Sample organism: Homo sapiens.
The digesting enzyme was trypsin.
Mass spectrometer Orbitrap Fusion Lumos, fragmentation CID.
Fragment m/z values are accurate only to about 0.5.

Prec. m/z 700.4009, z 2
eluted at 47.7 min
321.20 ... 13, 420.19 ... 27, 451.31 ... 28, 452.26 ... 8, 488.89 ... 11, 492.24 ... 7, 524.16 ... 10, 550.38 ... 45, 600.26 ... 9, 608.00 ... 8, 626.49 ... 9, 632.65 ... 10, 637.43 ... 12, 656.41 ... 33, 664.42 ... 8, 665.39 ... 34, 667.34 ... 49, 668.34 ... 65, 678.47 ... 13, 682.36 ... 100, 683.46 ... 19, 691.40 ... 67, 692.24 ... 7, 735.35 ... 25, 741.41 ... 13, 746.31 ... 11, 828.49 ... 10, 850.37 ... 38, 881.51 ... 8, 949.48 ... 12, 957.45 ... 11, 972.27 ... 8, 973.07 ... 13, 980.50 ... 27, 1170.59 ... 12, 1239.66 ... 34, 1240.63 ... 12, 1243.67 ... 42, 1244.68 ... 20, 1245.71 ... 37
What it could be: {"(+304.21)-DVTDDVK(+304.21)": 0.98}
Modified residues: a TMTpro tag on the N-terminus and a TMTpro tag on K7 | Elemental formula: C48[13C]14H104N10[15N]4O21 | Matched intensity: 35% | Backbone bonds with an ion: 5 of 6 | Protein match: RecQ-like DNA helicase BLM (BLM, P54132) | Protein's organism: Homo sapiens | Measured neutral mass: 1398.787 Da | Order taken from the database: T3-D4
Annotation: prec-H2O++ (691.40), y2 (550.38), b5 (850.37), y3 (665.39), y1 (451.31), y6 (980.50), b1 (420.19), b4 (735.35), b6 (949.48), y1 isotope (452.26), y5 (881.51)